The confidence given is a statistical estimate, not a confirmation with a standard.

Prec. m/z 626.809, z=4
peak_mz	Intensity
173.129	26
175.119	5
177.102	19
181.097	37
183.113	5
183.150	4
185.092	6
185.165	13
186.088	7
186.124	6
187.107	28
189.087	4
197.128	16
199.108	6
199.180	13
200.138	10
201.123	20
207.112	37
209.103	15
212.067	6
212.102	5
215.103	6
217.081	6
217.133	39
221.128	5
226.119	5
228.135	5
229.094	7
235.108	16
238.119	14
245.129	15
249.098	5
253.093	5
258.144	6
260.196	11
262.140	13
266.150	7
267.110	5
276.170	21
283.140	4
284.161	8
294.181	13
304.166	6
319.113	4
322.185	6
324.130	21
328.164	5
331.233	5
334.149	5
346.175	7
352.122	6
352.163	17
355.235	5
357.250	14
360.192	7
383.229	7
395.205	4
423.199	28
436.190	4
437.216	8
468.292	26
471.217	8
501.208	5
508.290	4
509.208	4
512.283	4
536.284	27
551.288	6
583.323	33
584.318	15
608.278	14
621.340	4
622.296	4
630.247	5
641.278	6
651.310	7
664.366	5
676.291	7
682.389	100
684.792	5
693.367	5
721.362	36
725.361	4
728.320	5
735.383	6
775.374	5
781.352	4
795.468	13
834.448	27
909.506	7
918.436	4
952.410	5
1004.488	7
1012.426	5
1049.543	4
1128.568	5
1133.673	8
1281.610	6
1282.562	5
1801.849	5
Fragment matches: 260.196 (y2), 331.233 (y3), 468.292 (y4), 583.323 (y5), 682.389 (y6), 228.135 (y6 3+), 795.468 (y7), 909.506 (y8), 512.283 (y9 2+), 235.108 (b2), 501.208 (b4), 630.247 (b5), 641.278 (b10 2+), 684.792 (b11 2+), 608.278 (b15 3+), 664.366 (y6-H2O), 676.291 (b11-NH3 2+), 207.112 (a2), 622.296 (prec-H2O 4+), 322.185 (HAI internal), 324.130 (DHA internal), 352.163 (VDH internal), 395.205 (H[+57.0215]IS internal), 423.199 (VDHA internal), 437.216 (DHAI internal)
Proposed peptide: AYEHEQH[+57.0215]ISESINNIVDHAIK, about even, 50% / AYEHEQHISE[+57.0215]SINNIVDHAIK, less likely, 15%
Too few site-determining ions to place the modification firmly.
Neutral mass: 2503.207 Da

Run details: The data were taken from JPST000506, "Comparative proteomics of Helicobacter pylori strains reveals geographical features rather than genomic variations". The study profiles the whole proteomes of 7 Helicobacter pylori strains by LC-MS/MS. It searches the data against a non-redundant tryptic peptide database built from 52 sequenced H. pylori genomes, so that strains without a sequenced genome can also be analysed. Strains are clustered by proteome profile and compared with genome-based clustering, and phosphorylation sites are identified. Experimental condition: organism: Helicobacter pylori. Enzyme: trypsin.